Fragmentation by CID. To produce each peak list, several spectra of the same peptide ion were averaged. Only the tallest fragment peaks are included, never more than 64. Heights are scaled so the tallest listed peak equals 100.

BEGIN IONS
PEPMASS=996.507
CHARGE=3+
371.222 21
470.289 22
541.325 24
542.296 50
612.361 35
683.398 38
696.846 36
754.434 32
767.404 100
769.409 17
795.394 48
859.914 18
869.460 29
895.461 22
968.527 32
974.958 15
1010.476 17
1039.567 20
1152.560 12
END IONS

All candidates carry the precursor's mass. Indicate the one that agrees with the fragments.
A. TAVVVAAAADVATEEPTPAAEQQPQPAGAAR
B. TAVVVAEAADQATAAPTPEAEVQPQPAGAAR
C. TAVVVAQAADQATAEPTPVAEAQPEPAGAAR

A

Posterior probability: 99%
Identified fragments:
m/z 767.404: y8+
m/z 542.296: y6+
m/z 795.394: y16++
m/z 683.398: b8+
m/z 612.361: b7+
m/z 754.434: b9+
m/z 968.527: b11+
m/z 869.460: b10+
m/z 541.325: b6+
m/z 470.289: b5+
m/z 895.461: y9+
m/z 371.222: b4+
m/z 1039.567: b12+
m/z 859.914: y17++
m/z 1010.476: y20++
m/z 974.958: y19++
m/z 1152.560: y11+